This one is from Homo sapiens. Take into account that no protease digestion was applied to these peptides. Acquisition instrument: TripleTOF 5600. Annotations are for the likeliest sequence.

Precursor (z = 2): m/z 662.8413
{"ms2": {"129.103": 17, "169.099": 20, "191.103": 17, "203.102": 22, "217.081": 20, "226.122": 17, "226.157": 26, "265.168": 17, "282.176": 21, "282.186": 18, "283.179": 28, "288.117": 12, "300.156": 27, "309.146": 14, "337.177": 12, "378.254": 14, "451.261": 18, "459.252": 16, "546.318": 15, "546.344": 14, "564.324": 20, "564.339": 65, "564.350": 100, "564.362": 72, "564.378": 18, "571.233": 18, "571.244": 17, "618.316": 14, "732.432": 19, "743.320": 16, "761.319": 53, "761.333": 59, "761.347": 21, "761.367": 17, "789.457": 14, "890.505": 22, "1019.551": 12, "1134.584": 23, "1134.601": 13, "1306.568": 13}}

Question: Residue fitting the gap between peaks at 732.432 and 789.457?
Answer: The gap comes to 57.025. The residue that fits is glycine (G), residue mass 57.021.

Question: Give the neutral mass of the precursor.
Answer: 1323.668 Da, the result of (m/z minus 1.00728) times 2.

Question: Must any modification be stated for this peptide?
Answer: No, none.

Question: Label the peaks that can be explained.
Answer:
191.103  y_2 +TA
761.333  y_8
283.179  b_3 +GPK
451.261  b_5 +PA
564.350  b_6 +L
732.432  b_8 +PA
789.457  b_9 +G
890.505  b_10 +T
1019.551  b_11 +E
1134.584  b_12 +D
618.316  b_13++ +T
288.117  y_3-H2O
743.320  y_8-H2O
265.168  b_3-H2O
546.344  b_6-H2O
226.122  internal-PAG
282.176  internal-PAL
571.233  internal-PAGTED

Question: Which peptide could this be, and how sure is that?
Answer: GPKPALPAGTEDTA (firm)

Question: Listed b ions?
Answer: b3, b5, b6, b8, b9, b10, b11, b12 and b13.

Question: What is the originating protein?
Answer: Gelsolin (GSN, P06396), residues 275 to 288; number of other genes with the same peptide: 1.